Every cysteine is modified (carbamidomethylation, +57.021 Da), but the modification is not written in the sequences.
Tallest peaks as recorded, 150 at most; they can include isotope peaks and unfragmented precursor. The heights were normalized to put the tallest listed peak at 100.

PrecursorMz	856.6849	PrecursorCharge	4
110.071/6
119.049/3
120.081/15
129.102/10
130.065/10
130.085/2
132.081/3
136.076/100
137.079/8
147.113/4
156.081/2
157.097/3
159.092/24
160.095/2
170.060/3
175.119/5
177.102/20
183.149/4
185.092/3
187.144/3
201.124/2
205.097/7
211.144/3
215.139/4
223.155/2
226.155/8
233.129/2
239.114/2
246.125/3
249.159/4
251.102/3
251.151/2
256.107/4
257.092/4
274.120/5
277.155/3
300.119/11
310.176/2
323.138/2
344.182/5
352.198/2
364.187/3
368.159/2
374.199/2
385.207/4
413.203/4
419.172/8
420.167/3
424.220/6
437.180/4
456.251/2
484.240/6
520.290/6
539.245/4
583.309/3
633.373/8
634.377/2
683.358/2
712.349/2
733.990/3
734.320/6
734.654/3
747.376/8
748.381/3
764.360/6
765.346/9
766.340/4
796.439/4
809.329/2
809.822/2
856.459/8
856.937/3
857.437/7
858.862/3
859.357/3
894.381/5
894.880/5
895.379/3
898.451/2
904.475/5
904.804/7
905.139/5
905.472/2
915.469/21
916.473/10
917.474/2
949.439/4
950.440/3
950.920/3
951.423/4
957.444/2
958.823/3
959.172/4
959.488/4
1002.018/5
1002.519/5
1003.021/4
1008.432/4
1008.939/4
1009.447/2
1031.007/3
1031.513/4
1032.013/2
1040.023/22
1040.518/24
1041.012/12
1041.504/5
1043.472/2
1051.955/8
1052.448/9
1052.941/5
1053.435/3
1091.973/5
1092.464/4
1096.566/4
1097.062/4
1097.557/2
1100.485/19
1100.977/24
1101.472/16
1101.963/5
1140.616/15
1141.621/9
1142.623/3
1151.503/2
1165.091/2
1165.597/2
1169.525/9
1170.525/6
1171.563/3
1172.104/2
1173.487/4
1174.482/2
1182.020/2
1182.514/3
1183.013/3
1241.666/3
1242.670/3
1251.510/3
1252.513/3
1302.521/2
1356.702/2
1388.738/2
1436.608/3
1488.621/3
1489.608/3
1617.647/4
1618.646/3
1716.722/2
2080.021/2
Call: WSYLYPLATHIPNSGSFTFTPKPAPPSYQR - very likely
Modifications: none | Monoisotopic mass: 3422.7088 Da | Explained intensity: 50% | Backbone bonds with an ion: 13 of 29 | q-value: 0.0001 | Residues the ladder does not order: W1-S2, P6-T9, P12-T18, P21-K22, P23-A24, P25-Q29
Identified fragments: 110.071 is Imm-H, 120.081 is Imm-F, 136.076 is Imm-Y, 137.079 is Imm-Y isotope, 157.097 is int. PS-CO, 159.092 is Imm-W, 160.095 is Imm-W isotope, 175.119 is y1, 183.149 is int. PL-CO, 185.092 is int. PS, 211.144 is int. PL, 223.155 is int. HI-CO, 226.155 is int. PK, 239.114 is int. TH, 246.125 is a2, 249.159 is int. YL-CO, 251.102 is int. SY, 251.151 is int. HI, 256.107 is b2-H2O, 274.120 is b2, 277.155 is int. YL, 352.198 is int. THI, 364.187 is int. SYL, 374.199 is y6 2+, 419.172 is b3-H2O, 437.180 is b3, 520.290 is int. PLATH, 633.373 is int. PLATHI, 634.377 is int. PLATHI isotope, 747.376 is y6, 748.381 is y6 isotope, 898.451 is y8-NH3, 904.475 is y25 3+, 904.804 is y25 3+ isotope, 905.139 is y25 3+ 2nd isotope, 905.472 is y25 3+ 3rd isotope, 915.469 is y8, 916.473 is y8 isotope, 917.474 is y8 2nd isotope, 958.823 is y26 3+, 1031.007 is y19-H2O 2+, 1031.513 is y19-H2O 2+ isotope, 1032.013 is y19-H2O 2+ 2nd isotope, 1040.023 is y19 2+, 1040.518 is y19 2+ isotope, 1041.012 is y19 2+ 2nd isotope, 1096.566 is y20 2+, 1097.062 is y20 2+ isotope, 1097.557 is y20 2+ 2nd isotope, 1140.616 is y10, 1141.621 is y10 isotope, 1142.623 is y10 2nd isotope, 1165.091 is y21 2+, 1165.597 is y21 2+ isotope, 1241.666 is y11, 1242.670 is y11 isotope, 1388.738 is y12

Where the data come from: Sample origin: Homo sapiens. Sample conditions: material: urine; method: Orbitrap Exploris 480, FAIMS 3 compensation voltages, 180 min gradient. Peptides were generated by digestion with trypsin. Fragmentation was carried out by HCD.